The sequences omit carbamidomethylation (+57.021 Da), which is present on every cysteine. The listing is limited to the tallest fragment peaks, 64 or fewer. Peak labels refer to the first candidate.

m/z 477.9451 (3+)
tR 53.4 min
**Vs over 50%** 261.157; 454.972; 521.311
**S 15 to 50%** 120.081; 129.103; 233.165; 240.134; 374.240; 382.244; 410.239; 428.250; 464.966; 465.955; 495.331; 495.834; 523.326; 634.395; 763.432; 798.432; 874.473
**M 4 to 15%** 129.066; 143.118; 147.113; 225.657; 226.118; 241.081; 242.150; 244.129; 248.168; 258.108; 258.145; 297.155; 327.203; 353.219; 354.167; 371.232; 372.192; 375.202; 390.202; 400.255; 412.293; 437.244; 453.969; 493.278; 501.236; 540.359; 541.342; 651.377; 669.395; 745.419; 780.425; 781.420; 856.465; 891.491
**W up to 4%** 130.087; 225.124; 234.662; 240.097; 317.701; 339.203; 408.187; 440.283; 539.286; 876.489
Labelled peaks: {"y1 +K": 147.113, "y2 +N": 261.157, "y3 +L": 374.240, "y4 +F": 521.311, "y5 +L": 634.395, "y5^2": 317.701, "y6 +E": 763.432, "y7 +Q": 891.491, "b2 +EK": 258.145, "b4 +GI": 428.250, "b5 +L": 541.342, "b6 +Q": 669.395, "b7 +E": 798.432, "y1-18": 129.103, "y1-17": 130.087, "y2-17": 244.129, "y6-18": 745.419, "y7-17": 874.473, "y7-18^2": 437.244, "b2-18": 240.134, "b3-18": 297.155, "b4-18": 410.239, "b5-18": 523.326, "b6-18": 651.377, "b7-18": 780.425, "b7-17": 781.420, "a4": 400.255, "int QE-18": 240.097, "int LQ": 242.150, "int QE": 258.108, "int ELF-18": 372.192, "int FLN": 375.202, "int ELF": 390.202, "int KGIL": 412.293, "Imm-F": 120.081}
Leading candidate: EKGILQELFLNK
Posterior probability: 99%
Elemental formula: C66H110N16O19 | Source protein: Serine/threonine-protein phosphatase 1 regulatory subunit 10 (PPP1R10, Q96QC0) | Species: Homo sapiens | Precursor neutral mass: 1430.813 Da

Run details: Organism of origin: Homo sapiens. Proteins were proteolysed with trypsin. Peptide fragmentation: HCD.